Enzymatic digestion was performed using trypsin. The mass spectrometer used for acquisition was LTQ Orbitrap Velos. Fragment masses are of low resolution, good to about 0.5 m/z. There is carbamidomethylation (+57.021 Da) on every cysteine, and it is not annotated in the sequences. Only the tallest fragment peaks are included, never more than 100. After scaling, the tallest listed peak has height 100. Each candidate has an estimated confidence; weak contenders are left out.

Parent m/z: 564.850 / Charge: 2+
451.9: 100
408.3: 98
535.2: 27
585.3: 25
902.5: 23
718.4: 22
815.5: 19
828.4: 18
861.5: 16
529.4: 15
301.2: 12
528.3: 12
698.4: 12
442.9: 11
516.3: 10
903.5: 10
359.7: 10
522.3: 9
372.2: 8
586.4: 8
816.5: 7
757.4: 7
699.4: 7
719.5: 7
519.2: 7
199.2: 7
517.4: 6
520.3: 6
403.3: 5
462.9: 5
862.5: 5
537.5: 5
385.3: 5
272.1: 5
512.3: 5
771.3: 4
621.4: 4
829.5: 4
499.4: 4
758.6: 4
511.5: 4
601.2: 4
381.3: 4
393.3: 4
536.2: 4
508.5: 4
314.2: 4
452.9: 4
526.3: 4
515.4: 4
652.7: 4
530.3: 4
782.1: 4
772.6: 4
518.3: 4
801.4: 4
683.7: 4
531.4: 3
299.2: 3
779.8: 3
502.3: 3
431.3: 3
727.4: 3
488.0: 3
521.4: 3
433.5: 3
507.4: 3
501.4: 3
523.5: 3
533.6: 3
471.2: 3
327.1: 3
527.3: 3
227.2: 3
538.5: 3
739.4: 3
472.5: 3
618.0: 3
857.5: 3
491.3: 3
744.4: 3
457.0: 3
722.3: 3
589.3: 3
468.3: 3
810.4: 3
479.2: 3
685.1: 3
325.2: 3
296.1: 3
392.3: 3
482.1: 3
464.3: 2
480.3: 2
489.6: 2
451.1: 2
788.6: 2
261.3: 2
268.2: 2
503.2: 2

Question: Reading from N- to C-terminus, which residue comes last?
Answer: Arginine [R].

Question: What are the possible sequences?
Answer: LISPPVHLPR
Posterior probability: 0.99
Next best: none

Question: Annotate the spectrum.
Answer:
mz,ion
199.2,a2+
227.2,b2+
272.1,y2+
296.1,b3-H2O+
314.2,b3+
359.7,y6++
385.3,y3+
393.3,b4-H2O+
408.3,y7++
442.9,y8-H2O++
451.9,y8++
522.3,y4+
523.5,y4+ iso1
589.3,b6-H2O+
621.4,y5+
718.4,y6+
719.5,y6+ iso1
744.4,b7+
815.5,y7+
816.5,y7+ iso1
857.5,b8+
902.5,y8+
903.5,y8+ iso1